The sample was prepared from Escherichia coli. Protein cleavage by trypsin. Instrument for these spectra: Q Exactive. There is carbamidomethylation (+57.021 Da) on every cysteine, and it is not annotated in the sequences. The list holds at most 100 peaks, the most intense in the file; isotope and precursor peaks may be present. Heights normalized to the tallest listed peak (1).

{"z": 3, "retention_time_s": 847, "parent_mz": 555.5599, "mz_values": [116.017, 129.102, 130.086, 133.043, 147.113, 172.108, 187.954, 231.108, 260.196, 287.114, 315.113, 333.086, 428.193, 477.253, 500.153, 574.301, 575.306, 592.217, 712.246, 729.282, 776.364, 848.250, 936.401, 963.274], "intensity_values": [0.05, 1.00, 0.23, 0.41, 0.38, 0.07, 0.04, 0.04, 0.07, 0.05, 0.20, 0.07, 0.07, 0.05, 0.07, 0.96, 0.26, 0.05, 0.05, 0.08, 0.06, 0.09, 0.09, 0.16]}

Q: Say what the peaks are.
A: 129.102 [y1-H2O+] | 574.301 [y5+] | 133.043 [Imm-C(cam)] | 147.113 [y1+] | 575.306 [y5+ isotope] | 130.086 [y1-NH3+] | 315.113 [internal PGC] | 936.401 [y8+] | 729.282 [b6+] | 333.086 [internal DGC] | 500.153 [internal HCSD] | 428.193 [internal PGCL] | 260.196 [y2+] | 776.364 [y7+] | 712.246 [b6-NH3+] | 592.217 [b5+] | 477.253 [y4+]

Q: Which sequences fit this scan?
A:
1. KDGCMHCSDPGCLK: 0.99

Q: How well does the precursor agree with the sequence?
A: Against the calculated m/z of 555.5598, the error is +0.2 ppm.